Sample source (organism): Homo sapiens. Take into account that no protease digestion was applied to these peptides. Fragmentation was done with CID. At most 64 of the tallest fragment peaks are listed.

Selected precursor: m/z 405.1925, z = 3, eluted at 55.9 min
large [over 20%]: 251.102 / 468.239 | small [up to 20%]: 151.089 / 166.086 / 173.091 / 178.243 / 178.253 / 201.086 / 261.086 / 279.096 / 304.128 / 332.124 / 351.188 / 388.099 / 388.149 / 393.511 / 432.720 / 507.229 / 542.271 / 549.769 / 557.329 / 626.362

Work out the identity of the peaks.
y1 = 166.086 | a2 = 251.102 | b2-H2O = 261.086 | b2 = 279.096 | b3-H2O = 332.124 | y5++ = 351.188 | y6++ = 432.720 | y7++ = 468.239 | y8++ = 549.769

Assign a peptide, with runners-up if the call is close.
DYAYLREHF, 99%

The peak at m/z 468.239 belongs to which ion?
The ion y7++ gives the peak at m/z 468.239; it corresponds to the last 7 residues (AYLREHF), charge 2+.

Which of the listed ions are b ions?
b2.

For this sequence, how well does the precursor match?
Theory gives m/z 405.1927; the error is then -0.6 ppm.

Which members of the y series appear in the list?
y1, y5, y6, y7 and y8.